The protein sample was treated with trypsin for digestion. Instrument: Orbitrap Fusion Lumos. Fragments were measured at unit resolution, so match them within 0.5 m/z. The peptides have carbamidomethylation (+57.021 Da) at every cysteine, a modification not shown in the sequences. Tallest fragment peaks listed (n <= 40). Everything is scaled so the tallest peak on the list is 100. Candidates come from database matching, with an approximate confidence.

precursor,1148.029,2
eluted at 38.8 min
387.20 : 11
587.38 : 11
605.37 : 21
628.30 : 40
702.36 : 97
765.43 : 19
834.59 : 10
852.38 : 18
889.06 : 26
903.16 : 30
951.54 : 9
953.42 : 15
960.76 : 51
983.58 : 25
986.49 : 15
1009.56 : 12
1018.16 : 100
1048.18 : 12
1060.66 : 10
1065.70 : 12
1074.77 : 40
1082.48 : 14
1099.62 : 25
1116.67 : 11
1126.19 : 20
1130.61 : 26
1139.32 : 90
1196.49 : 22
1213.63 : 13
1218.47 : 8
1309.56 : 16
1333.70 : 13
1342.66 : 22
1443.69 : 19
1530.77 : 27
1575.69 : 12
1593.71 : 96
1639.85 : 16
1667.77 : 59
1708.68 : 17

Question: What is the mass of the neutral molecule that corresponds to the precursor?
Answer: The neutral mass is 2294.043 Da, from (m/z − 1.00728) × 2.

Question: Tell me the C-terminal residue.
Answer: E (glutamate).

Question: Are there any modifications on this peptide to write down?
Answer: None to report.

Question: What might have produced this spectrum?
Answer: TVETRDGQVINETSHHDDLE
Estimated confidence: very high

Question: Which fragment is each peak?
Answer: y5 628.30 | y6 765.43 | y7 852.38 | y8 953.42 | y9 1082.48 | y10 1196.49 | y11 1309.56 | y14 1593.71 | y15 1708.68 | y17 2+ 983.58 | y18 2+ 1048.18 | b5 587.38 | b6 702.36 | b9 986.49 | b10 1099.62 | b11 1213.63 | b12 1342.66 | b13 1443.69 | b14 1530.77 | b15 1667.77 | b15 2+ 834.59 | b16 2+ 903.16 | b17 2+ 960.76 | b18 2+ 1018.16 | b19 2+ 1074.77 | y14-H2O 1575.69 | a15 1639.85 | prec-H2O 2+ 1139.32

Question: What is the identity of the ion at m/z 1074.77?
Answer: The ion b19 2+ gives the peak at m/z 1074.77; it corresponds to the first 19 residues (TVETRDGQVINETSHHDDL), charge 2+.

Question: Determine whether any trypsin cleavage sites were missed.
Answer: No cut occurred after R5, so the count is 1.

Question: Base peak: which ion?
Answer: m/z 1018.16: b18 2+, the first 18 residues (TVETRDGQVINETSHHDD), charge 2+.